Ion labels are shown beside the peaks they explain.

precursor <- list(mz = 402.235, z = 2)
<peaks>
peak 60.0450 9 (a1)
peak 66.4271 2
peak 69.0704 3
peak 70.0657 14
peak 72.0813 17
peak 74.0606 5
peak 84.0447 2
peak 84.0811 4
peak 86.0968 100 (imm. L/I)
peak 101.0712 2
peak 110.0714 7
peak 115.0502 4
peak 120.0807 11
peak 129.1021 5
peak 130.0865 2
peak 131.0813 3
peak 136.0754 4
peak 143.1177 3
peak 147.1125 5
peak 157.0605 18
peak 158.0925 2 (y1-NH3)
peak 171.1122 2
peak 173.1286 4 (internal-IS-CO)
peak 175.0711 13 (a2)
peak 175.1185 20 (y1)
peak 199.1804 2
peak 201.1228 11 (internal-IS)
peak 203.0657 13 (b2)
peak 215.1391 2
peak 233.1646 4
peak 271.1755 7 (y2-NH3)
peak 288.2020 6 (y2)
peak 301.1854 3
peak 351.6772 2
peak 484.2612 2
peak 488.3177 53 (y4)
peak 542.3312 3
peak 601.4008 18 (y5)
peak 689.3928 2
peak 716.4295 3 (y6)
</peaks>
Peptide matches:
#1 SN(+0.98)ISILR, fairly high
#2 DSLISIR, very low
The fragments do not clearly separate these candidates.
Chemical formula: C34H62N10O12
Calculated mass: 802.4549 Da
Bonds covered: 5 of 6
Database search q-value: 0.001
From protein: Cadherin-2 (Cdh2, P15116)
Residues the ladder does not order: S4-I5

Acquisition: The sample derives from Mus musculus. Experimental condition: genotype: wild type. Peptides were produced with trypsin as the protease. Acquired on Q Exactive Plus with HCD.